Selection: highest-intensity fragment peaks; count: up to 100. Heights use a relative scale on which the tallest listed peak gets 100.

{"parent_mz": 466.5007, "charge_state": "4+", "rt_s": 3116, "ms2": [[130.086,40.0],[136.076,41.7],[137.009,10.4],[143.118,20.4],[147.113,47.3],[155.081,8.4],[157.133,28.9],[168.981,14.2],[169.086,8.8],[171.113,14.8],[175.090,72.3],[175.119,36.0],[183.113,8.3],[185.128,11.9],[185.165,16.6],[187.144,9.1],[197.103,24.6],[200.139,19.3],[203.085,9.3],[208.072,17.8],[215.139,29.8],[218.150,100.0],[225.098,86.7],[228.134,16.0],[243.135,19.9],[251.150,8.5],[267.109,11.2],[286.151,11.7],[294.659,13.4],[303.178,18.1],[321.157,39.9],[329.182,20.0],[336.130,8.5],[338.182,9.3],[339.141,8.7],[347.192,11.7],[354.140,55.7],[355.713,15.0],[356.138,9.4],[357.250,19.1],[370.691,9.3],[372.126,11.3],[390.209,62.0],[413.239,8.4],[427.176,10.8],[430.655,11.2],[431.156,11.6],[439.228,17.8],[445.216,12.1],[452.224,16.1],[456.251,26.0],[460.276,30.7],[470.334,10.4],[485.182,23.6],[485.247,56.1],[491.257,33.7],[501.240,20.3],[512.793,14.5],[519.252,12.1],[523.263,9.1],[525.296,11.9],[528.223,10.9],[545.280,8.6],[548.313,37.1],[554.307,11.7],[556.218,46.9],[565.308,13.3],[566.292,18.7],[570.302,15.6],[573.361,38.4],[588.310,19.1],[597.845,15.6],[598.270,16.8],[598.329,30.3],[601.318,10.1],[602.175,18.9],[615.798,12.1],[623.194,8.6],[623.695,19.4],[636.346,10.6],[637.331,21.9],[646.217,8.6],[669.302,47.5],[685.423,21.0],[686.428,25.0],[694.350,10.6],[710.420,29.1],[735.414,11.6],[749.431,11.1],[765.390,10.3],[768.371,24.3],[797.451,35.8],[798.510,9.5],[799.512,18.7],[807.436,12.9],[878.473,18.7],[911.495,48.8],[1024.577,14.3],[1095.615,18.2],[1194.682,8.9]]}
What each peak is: 130.09 y_1-NH3, 147.11 y_1, 175.09 a_2, 200.14 y_2-H2O, 203.09 b_2, 218.15 y_2, 329.18 y_3-H2O, 336.13 internal SHE-H2O, 338.18 internal SHL, 339.14 internal NSH, 347.19 y_3, 354.14 internal SHE, 355.71 y_6++, 356.14 internal MSH, 413.24 internal EIVA, 427.18 b_4, 452.22 internal LNSH, 456.25 y_8++, 460.28 y_4, 485.18 internal MSHE, 512.79 y_9++, 525.30 y_14+++, 528.22 a_5, 548.31 y_10++, 554.31 y_15+++, 556.22 b_5, 573.36 y_5, 597.85 y_11++, 669.30 b_6, 710.42 y_6, 768.37 b_7, 797.45 y_7, 911.50 y_8, 1024.58 y_9, 1095.62 y_10, 1194.68 y_11
Candidate peptides:
* AMSHEIVALNSHLLEAK - near certain, 99%
Elemental formula: C81H135N23O25S
Bond coverage: 15 of 16
Protein: Brain-enriched guanylate kinase-associated protein (Begain, Q68EF6)
Protein's organism: Mus musculus
Neutral mass: 1861.974 Da
Order not shown by the fragments: A1-M2

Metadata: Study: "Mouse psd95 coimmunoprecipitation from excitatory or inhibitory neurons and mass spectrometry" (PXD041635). Sample: Mus musculus. Recorded for this sample: genotype: PSD95-GFP knock-in, Cre in CaMKII excitatory neurons; neuron type: excitatory; extract: GFP nanobody pull-down of PSD95 complexes. Protein cleavage by trypsin. Fragmentation by HCD; spectra measured on LTQ.